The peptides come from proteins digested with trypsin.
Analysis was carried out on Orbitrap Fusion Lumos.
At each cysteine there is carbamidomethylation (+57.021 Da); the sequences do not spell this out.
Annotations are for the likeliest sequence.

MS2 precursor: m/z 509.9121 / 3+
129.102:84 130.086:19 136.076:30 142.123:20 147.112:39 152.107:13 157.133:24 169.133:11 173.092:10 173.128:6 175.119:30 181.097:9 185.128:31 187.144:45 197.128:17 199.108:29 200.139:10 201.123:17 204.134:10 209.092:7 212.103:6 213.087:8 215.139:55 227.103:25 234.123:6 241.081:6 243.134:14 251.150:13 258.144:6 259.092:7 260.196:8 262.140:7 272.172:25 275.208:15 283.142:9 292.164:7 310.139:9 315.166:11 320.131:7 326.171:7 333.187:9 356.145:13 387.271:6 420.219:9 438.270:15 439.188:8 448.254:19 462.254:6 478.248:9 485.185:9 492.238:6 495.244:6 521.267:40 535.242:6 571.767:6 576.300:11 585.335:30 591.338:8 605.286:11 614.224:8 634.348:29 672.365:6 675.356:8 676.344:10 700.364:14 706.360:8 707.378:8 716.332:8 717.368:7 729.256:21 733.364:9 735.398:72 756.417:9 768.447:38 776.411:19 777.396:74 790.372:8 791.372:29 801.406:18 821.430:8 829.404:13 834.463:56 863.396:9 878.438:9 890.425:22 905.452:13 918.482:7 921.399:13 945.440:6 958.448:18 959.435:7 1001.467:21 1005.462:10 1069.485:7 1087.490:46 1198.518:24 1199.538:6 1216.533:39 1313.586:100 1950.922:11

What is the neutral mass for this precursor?
Taking the proton mass 1.00728 off the m/z and then multiplying by 3 gives 1526.714 Da.

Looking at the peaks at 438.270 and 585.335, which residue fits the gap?
The difference is 147.065, which corresponds to phenylalanine (F), residue mass 147.068.

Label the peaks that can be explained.
y10 at 1313.586, y1-H2O at 129.102, b2 at 215.139, y8 at 1087.490, a2 at 187.144, y9 at 1216.533, y1 at 147.112, imm(Y) at 136.076, y4 at 585.335, y9-H2O at 1198.518, int PEEEED at 729.256, y1-NH3 at 130.086, y7 at 958.448, b2-H2O at 197.128, y2 at 275.208, y3 at 438.270, y5 at 700.364, y6 at 829.404, int PEE at 356.145, int PEEE at 485.185, int PEEEE at 614.224, y8-H2O at 1069.485, y8-H2O²⁺ at 535.242

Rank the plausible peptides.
{"LTPEEEEDFYKK": "near certain, 99%"}